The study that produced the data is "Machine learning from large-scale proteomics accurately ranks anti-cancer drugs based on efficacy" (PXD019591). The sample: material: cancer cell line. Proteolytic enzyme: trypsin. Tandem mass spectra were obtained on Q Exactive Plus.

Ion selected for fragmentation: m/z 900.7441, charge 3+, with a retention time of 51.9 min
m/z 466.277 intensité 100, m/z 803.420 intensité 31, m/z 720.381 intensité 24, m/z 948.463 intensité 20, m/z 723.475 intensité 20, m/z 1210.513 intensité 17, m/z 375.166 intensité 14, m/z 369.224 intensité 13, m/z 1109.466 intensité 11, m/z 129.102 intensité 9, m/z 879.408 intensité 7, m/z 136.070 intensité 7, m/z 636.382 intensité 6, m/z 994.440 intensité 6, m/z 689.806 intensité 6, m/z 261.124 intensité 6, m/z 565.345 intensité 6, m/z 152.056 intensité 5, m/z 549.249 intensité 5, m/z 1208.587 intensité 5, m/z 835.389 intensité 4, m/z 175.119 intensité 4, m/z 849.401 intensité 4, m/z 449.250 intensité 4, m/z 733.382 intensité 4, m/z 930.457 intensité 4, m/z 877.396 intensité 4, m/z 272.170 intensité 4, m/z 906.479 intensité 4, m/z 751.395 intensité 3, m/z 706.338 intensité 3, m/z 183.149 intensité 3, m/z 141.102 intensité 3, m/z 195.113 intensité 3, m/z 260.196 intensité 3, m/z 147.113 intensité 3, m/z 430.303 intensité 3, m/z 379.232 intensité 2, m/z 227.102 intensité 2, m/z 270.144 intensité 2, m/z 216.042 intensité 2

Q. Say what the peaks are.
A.
175.119 → y1 +R
272.170 → y2 +P
369.224 → y3 +P
466.277 → y4 +P
565.345 → y5 +V
636.382 → y6 +A
879.408 → y7 +Y[+79.9663]
994.440 → y8 +D
1109.466 → y9 +D
1210.513 → y10 +T
689.806 → y12++ +PA
706.338 → b6
835.389 → b7 +E
948.463 → b8 +L
1208.587 → b10 +PY
449.250 → y4-NH3
930.457 → b8-H2O
195.113 → internal PP
261.124 → internal PY
270.144 → internal PAT
375.166 → internal PYN
216.042 → Y(ph) immonium

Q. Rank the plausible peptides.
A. VKEEGYELPYNPATDDY[+79.9663]AVPPPR - confident

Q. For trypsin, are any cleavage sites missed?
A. Cleavage was missed after K2, for a total of 1.

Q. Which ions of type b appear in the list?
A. b6, b7, b8 and b10.